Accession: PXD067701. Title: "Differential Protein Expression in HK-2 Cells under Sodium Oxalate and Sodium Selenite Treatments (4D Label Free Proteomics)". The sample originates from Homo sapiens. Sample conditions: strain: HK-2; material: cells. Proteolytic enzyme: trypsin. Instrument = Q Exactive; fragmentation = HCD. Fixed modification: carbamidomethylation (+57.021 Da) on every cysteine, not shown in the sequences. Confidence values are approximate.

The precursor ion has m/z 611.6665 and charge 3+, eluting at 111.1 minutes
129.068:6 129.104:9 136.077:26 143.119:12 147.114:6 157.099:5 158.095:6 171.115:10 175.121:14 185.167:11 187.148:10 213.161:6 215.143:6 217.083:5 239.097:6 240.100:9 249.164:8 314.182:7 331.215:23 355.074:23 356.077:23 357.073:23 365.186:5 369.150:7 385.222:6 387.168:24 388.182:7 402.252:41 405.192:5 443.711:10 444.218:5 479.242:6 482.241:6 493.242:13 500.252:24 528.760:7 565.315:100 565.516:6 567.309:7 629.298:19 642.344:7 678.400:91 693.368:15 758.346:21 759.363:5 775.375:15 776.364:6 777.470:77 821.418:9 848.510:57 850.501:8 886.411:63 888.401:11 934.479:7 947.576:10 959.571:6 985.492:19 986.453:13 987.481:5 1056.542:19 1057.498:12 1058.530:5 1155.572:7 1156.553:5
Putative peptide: SPMAIEEQVAVIYAGVR
Posterior probability: 98%
Molecular formula: C81H133N21O25S
Matched intensity: 66%
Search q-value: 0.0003
Protein: ATP synthase F(1) complex subunit alpha, mitochondrial (ATP5F1A, P25705)
Residues the ladder does not order: S1-A4, G15-V16
Matched peaks:
175.121 y_1+
331.215 y_3+
402.252 y_4+
565.315 y_5+
678.400 y_6+
777.470 y_7+
848.510 y_8+
947.576 y_9+
387.168 b_4+
500.252 b_5+
629.298 b_6+
758.346 b_7+
886.411 b_8+
985.492 b_9+
1155.572 b_11+
158.095 y_1-NH3+
314.182 y_3-NH3+
385.222 y_4-NH3+
482.241 b_5-H2O+
157.099 a_2+
129.068 internal-AG
143.119 internal-VA-CO
171.115 internal-VA
185.167 internal-VI-CO
213.161 internal-VI
136.077 Imm-Y